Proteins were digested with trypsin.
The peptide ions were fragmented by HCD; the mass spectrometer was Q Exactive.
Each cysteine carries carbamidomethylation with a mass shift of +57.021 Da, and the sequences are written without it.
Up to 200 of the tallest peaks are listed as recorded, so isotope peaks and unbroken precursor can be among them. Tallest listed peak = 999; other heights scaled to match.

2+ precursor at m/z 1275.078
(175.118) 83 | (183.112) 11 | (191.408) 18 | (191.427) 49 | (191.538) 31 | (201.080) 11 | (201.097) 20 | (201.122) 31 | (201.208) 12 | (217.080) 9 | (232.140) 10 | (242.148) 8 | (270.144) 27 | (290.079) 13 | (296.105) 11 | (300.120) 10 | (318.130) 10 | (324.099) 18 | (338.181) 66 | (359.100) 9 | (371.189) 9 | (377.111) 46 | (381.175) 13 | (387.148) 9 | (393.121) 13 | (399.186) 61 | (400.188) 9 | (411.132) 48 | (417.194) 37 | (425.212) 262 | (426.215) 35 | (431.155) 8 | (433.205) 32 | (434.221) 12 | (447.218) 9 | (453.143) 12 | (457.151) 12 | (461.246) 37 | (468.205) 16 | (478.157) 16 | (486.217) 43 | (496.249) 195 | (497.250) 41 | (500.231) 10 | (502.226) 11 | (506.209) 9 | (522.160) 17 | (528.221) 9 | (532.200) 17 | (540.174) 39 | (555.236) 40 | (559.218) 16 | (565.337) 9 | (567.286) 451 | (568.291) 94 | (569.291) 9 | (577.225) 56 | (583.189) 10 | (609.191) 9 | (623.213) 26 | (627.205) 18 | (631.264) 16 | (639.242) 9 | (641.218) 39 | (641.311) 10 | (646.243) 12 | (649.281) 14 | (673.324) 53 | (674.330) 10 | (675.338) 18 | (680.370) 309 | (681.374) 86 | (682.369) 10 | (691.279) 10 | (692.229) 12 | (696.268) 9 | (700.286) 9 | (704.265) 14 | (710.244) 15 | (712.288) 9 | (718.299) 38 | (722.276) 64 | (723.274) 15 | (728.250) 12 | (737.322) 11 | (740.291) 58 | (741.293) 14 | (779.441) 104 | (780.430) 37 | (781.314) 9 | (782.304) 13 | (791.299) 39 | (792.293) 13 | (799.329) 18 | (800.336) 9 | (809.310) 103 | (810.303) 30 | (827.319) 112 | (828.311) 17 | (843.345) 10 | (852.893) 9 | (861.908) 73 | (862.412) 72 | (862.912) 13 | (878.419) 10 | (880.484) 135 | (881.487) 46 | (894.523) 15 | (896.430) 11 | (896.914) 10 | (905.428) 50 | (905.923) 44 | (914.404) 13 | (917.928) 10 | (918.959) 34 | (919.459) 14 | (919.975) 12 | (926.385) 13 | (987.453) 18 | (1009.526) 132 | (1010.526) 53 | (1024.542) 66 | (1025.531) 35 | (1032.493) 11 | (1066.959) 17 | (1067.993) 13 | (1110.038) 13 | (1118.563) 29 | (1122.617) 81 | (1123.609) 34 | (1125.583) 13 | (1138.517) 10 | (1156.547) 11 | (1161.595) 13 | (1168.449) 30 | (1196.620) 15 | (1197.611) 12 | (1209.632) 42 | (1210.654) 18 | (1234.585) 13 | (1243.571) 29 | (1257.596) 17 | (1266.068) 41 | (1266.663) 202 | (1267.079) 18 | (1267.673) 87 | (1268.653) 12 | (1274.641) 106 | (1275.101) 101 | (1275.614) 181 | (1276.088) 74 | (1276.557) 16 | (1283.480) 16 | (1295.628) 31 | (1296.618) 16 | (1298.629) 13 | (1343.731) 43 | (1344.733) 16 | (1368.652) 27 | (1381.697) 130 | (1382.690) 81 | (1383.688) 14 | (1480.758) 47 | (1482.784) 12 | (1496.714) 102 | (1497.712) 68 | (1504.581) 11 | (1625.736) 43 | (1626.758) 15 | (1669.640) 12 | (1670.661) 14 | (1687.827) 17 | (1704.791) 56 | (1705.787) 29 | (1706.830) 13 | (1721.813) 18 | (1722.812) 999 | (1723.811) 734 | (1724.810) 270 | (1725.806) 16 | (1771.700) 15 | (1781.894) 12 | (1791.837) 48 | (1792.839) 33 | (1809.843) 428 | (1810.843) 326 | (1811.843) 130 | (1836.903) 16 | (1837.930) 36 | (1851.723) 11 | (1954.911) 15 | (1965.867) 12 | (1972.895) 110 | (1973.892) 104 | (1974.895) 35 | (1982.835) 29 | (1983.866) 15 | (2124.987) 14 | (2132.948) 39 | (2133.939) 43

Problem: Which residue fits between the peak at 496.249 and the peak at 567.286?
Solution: Here the gap is 71.037, a match for alanine (A) with its residue mass of 71.037.

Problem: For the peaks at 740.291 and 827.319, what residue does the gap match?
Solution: The gap comes to 87.028. The residue that fits is serine (S), residue mass 87.032.

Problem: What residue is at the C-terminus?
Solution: R, that is, arginine.

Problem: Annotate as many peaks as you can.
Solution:
* 175.118 = y1 +R
* 338.181 = y2 +Y
* 425.212 = y3 +S
* 496.249 = y4 +A
* 567.286 = y5 +A
* 680.370 = y6 +I
* 779.441 = y7 +V
* 880.484 = y8 +T
* 1009.526 = y9 +E
* 1122.617 = y10 +L
* 1209.632 = y11 +S
* 1266.663 = y12 +G
* 1381.697 = y13 +N[Deamidated]
* 1496.714 = y14 +D
* 1722.812 = y16 +PE
* 861.908 = y16^2+
* 1809.843 = y17 +S
* 905.428 = y17^2+
* 1972.895 = y18 +Y
* 2132.948 = y19 +C
* 1066.959 = y19^2+
* 201.122 = b2 +VT
* 417.194 = b4 +SE
* 577.225 = b5 +C
* 740.291 = b6 +Y
* 827.319 = b7 +S
* 1168.449 = b10 +PED
* 1283.480 = b11 +N[Deamidated]
* 1669.640 = b15
* 1982.835 = b18 +TVI
* 1704.791 = y16-18
* 1791.837 = y17-18
* 896.914 = y17-17^2+
* 1954.911 = y18-18
* 183.112 = b2-18
* 270.144 = b3-18
* 399.186 = b4-18
* 559.218 = b5-18
* 722.276 = b6-18
* 809.310 = b7-18
* 799.329 = a7
* 1266.068 = p-18^2+
* 217.080 = SE internal
* 290.079 = EC internal
* 296.105 = CY-28 internal
* 300.120 = TSE-18 internal
* 318.130 = TSE internal
* 324.099 = CY internal
* 359.100 = SEC-18 internal
* 377.111 = SEC internal
* 393.121 = CYS-18 internal
* 411.132 = CYS internal
* 453.143 = ECY internal
* 457.151 = PEDN[Deamidated] internal
* 478.157 = TSEC internal
* 540.174 = SECY internal
* 400.188 = b4-18 M+1
* 426.215 = y3 M+1
* 497.250 = y4 M+1
* 568.291 = y5 M+1
* 569.291 = y5 M+2
* 681.374 = y6 M+1
* 723.274 = b6-18 M+1
* 741.293 = b6 M+1
* 800.336 = a7 M+1
* 862.412 = y16^2+ M+1
* 862.912 = y16^2+ M+2
* 881.487 = y8 M+1
* 905.923 = y17^2+ M+1
* 1010.526 = y9 M+1
* 1267.673 = y12 M+1
* 1382.690 = y13 M+1
* 1383.688 = y13 M+2
* 1497.712 = y14 M+1
* 1705.787 = y16-18 M+1
* 1723.811 = y16 M+1
* 1724.810 = y16 M+2
* 1725.806 = y16 M+3
* 1792.839 = y17-18 M+1
* 1810.843 = y17 M+1
* 1811.843 = y17 M+2
* 1973.892 = y18 M+1
* 1974.895 = y18 M+2
* 2133.939 = y19 M+1

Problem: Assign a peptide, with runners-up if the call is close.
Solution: VTSECYSPEDN[Deamidated]GSLETVIAASYR 0.90

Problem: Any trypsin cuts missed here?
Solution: It has none.

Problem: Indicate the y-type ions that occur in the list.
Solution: y1, y2, y3, y4, y5, y6, y7, y8, y9, y10, y11, y12, y13, y14, y16, y17, y18 and y19.

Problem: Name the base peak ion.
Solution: The peak at m/z 1722.812 is the ion y16, which here means the last 16 residues (PEDNGSLETVIAASYR), charge 1+.

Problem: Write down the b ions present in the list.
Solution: b2, b4, b5, b6, b7, b10, b11, b15 and b18.